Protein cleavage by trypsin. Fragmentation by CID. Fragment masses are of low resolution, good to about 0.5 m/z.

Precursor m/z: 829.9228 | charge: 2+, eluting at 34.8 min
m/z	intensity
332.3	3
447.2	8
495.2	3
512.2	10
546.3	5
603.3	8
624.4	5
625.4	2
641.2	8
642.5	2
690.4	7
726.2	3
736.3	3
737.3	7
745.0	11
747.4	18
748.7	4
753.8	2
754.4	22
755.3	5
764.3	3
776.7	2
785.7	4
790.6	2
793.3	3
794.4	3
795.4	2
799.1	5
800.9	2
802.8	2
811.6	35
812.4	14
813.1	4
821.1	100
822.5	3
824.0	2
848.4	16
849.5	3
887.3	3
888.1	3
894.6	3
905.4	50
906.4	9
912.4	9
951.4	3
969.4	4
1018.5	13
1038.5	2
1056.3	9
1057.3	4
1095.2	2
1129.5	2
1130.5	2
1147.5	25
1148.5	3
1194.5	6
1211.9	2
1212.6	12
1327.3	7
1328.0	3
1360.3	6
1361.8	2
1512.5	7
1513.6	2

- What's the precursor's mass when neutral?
  1657.831 Da; that is (m/z − 1.00728) times 2.

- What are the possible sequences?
  1. AVQNVEIGTGSGVDGQK: 99%

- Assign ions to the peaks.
  332.3 (y3), 447.2 (y4), 495.2 (b5-17), 512.2 (b5), 546.3 (y5), 603.3 (y6), 624.4 (b6-17), 625.4 (b6-17+i), 641.2 (b6), 690.4 (y7), 726.2 (a7), 736.3 (b7-18), 737.3 (b7-17), 745.0 (y15^2), 747.4 (y8), 754.4 (b7), 755.3 (b7+i), 793.3 (b8-18), 811.6 (b8), 821.1 (parent-18^2), 848.4 (y9), 849.5 (y9+i), 887.3 (y10-18), 894.6 (b9-18), 905.4 (y10), 906.4 (y10+i), 912.4 (b9), 951.4 (b10-18), 969.4 (b10), 1018.5 (y11), 1038.5 (b11-18), 1056.3 (b11), 1057.3 (b11+i), 1129.5 (y12-18), 1130.5 (y12-17), 1147.5 (y12), 1148.5 (y12+i), 1194.5 (b13-18), 1212.6 (b13)

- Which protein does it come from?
  Arabinoxylan arabinofuranohydrolase (SAMN02745229_01657, A0A1M5YP39, Butyrivibrio fibrisolvens), residues 547 to 563.

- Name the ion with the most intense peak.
  m/z 821.1, ion parent-18^2, the whole peptide after loss of water.

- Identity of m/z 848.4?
  m/z 848.4 = y9; the last 9 residues (TGSGVDGQK), charge 1+.